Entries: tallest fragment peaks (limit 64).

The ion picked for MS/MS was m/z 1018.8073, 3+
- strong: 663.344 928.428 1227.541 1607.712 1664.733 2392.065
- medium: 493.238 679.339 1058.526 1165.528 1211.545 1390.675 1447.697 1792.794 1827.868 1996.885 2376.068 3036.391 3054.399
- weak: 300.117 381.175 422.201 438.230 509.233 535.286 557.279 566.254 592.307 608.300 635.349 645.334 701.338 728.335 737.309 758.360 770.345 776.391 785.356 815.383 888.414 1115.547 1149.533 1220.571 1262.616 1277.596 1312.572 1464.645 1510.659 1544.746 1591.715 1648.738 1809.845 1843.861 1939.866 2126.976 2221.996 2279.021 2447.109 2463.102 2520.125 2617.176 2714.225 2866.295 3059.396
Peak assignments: 701.338: y7, 758.360: y8 +G, 815.383: y9 +G, 928.428: y10 +P[Oxidation], 1227.541: y13 +P[Oxidation]GE, 1510.659: y16 +PGE, 1607.712: y17 +P, 1664.733: y18 +G, 1792.794: y19 +Q, 1939.866: y20 +F, 1996.885: y21 +G, 2221.996: y23 +PQ, 2279.021: y24 +G, 2392.065: y25 +P[Oxidation], 2463.102: y26 +A, 2520.125: y27 +G, 2617.176: y28 +P, 2714.225: y29 +P, 438.230: b5, 535.286: b6 +P, 592.307: b7 +G, 663.344: b8 +A, 776.391: b9 +P[Oxidation], 1058.526: b12 +GPQ, 1115.547: b13 +G, 1262.616: b14 +F, 1390.675: b15 +Q, 1447.697: b16 +G, 1544.746: b17 +P, 1827.868: b20 +PGE, 2126.976: b23 +P[Oxidation]GE, 2866.295: y31-H2O, 645.334: b8-H2O, 1809.845: b20-H2O, 635.349: a8, 3054.399: p, 300.117: int. GEP[Oxidation], 381.175: int. PPGE, 422.201: int. P[Oxidation]GPPG, 493.238: int. P[Oxidation]GPPGA
Best candidate: GLP[Oxidation]GPPGAP[Oxidation]GPQGFQGPPGEP[Oxidation]GEP[Oxidation]GGSGPMGPR
Certainty: moderate

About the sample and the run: The sample was sourced from Mus musculus. Recorded for this sample: material: sperm from caudal epididymis; time: 8 weeks old; multiplexed genotypes: Tmem232 knockout and wild type. The digestion used trypsin. Instrument of acquisition: timsTOF Pro. The peak lists were processed by MaxQuant, which moves fragments of known charge to their 1+ m/z.